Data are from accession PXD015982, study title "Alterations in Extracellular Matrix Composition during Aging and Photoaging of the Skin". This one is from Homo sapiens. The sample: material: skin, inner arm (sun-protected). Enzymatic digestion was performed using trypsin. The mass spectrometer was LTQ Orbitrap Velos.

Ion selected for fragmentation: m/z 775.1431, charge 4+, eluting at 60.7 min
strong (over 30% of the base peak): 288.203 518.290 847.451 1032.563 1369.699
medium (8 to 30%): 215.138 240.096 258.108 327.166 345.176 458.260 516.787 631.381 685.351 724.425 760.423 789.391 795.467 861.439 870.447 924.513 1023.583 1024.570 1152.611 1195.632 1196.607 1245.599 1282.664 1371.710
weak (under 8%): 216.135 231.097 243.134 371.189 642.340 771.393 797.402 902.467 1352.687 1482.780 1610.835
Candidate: SKELTTEIDNNIEQISSYK[+57.0215]SEITELR
Match confidence: probable
Modified residues: carbamidomethylation on K19
Chemical formula: C131H217N35O51
Error: -1.0 ppm
Matched intensity: 80%
Cleavages seen: 17 of 25
Neutral mass: 3096.543 Da
Order not fixed by the main ion series: S1-K2, T5-E7, I8-N11, T23-E24, L25-R26
Fragment matches: LT internal 215.14 | b2+ 216.14 | TE internal 231.10 | EQ-H2O internal 240.10 | EL internal 243.13 | EQ internal 258.11 | y2+ 288.20 | b3-H2O+ 327.17 | b3+ 345.18 | IEQ internal 371.19 | b4+ 458.26 | y8++ 516.79 | y4+ 518.29 | y5+ 631.38 | b6-H2O+ 642.34 | y11++ 685.35 | y6+ 760.42 | b7-H2O+ 771.39 | b7+ 789.39 | y13-NH3++ 797.40 | y7+ 847.45 | y14-H2O++ 861.44 | y14++ 870.45 | y8+ 1032.56 | y9+ 1195.63 | b11+ 1245.60 | y10+ 1282.66 | y11-NH3+ 1352.69 | y11+ 1369.70 | y12+ 1482.78 | y13+ 1610.84